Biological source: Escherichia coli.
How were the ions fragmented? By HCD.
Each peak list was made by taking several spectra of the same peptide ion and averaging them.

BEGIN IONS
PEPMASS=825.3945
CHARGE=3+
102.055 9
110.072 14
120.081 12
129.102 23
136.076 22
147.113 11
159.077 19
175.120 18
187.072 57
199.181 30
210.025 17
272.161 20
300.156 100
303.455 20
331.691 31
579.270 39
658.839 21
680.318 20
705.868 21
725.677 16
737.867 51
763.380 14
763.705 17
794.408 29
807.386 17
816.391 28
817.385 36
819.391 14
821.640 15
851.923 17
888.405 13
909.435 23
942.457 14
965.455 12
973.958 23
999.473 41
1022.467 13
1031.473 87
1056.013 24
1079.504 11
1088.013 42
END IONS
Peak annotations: 175.120 y1 | 579.270 y4 | 680.318 y5 | 817.385 y6 | 888.405 y7 | 737.867 y12++ | 794.408 y13++ | 851.923 y14++ | 909.435 y15++ | 973.958 y16++ | 1031.473 y17++ | 1088.013 y18++ | 725.677 y18+++ | 763.380 y19+++ | 187.072 b2 | 300.156 b3 | 705.868 y12-CH4SO++ | 999.473 y17-CH4SO++ | 1022.467 y17-H2O++ | 1056.013 y18-CH4SO++ | 159.077 a2 | 272.161 a3 | 819.391 precursor-H2O+++ | 102.055 imm. E | 110.072 imm. H | 120.081 imm. F | 763.705 y19+++ M+1
Best hit: GEIIDEDDLPIKM[+15.9949]TAHTPC[+57.0215]FR (99%)
Elemental formula: C106H168N28O36S2
Theoretical neutral mass: 2473.1617 Da
Intensity explained: 74%
Protein match: Serine--tRNA ligase (serS, P0A8L1)
Order taken from the database: G1-E2, P10-T14, P18-F20